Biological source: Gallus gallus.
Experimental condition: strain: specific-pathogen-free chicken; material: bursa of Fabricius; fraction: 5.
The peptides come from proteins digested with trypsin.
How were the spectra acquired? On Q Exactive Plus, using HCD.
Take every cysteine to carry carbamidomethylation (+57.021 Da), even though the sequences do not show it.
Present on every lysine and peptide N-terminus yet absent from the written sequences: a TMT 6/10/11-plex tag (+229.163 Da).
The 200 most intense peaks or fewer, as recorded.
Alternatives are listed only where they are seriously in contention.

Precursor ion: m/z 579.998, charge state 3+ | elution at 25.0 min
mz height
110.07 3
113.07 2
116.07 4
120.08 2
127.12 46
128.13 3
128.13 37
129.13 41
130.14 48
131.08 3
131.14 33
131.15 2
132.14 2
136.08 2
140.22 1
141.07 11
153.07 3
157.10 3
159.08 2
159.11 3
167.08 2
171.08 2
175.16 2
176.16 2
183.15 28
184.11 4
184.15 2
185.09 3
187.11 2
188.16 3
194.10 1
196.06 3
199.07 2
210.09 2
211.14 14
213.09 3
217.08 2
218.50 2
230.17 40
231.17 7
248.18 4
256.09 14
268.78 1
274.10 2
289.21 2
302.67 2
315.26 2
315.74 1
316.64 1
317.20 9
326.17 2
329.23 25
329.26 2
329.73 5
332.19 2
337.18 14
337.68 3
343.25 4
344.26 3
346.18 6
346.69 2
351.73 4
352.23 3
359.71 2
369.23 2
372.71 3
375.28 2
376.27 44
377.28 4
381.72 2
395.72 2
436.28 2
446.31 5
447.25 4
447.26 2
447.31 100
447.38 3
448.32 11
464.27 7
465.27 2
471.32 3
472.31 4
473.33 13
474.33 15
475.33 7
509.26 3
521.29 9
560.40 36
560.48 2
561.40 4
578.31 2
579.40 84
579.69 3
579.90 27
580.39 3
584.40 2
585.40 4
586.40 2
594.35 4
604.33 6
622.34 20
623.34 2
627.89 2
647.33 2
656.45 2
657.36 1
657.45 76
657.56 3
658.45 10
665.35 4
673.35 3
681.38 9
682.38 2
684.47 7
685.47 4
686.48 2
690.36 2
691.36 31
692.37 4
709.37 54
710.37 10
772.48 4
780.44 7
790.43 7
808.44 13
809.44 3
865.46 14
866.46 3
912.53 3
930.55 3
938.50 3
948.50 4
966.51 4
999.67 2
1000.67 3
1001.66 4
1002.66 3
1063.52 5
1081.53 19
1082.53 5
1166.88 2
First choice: SFGTSVGTDPLAK
Est. probability: 0.99
Could also be: n/a
Mods: only the fixed ones; Elemental formula: C72[13C]8H130N16[15N]2O24; Calculated mass: 1736.9714 Da; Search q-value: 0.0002; Order not shown by the fragments: none
Peak annotations: 120.08 (imm F) | 127.12 (reporter ion) | 128.13 (reporter ion) | 128.13 (reporter ion) | 129.13 (reporter ion) | 130.14 (reporter ion) | 131.08 (internal-GT-CO) | 131.14 (reporter ion) | 131.15 (reporter ion) | 132.14 (reporter ion isotope) | 141.07 (internal-GT-H2O) | 157.10 (internal-VG) | 159.08 (internal-GT) | 159.11 (internal-SV-CO) | 183.15 (internal-PL-CO) | 184.15 (internal-PL-CO isotope) | 185.09 (internal-DP-CO) | 187.11 (internal-SV) | 199.07 (internal-TD-H2O) | 211.14 (internal-PL) | 213.09 (internal-DP) | 217.08 (internal-TD) | 230.17 (whole tag) | 231.17 (whole tag isotope) | 256.09 (internal-GTD-H2O) | 274.10 (internal-GTD) | 289.21 (a1) | 317.20 (b1) | 326.17 (internal-DPL) | 329.23 (y4++) | 329.73 (y4++ isotope) | 376.27 (y1) | 377.28 (y1 isotope) | 436.28 (a2) | 447.31 (y2) | 448.32 (y2 isotope) | 464.27 (b2) | 465.27 (b2 isotope) | 521.29 (b3) | 560.40 (y3) | 561.40 (y3 isotope) | 604.33 (b4-H2O) | 622.34 (b4) | 623.34 (b4 isotope) | 657.45 (y4) | 658.45 (y4 isotope) | 681.38 (a5) | 682.38 (a5 isotope) | 691.36 (b5-H2O) | 692.37 (b5-H2O isotope) | 709.37 (b5) | 710.37 (b5 isotope) | 772.48 (y5) | 780.44 (a6) | 790.43 (b6-H2O) | 808.44 (b6) | 809.44 (b6 isotope) | 865.46 (b7) | 866.46 (b7 isotope) | 912.53 (y7-H2O) | 930.55 (y7) | 948.50 (b8-H2O) | 966.51 (b8) | 1063.52 (b9-H2O) | 1081.53 (b9) | 1082.53 (b9 isotope)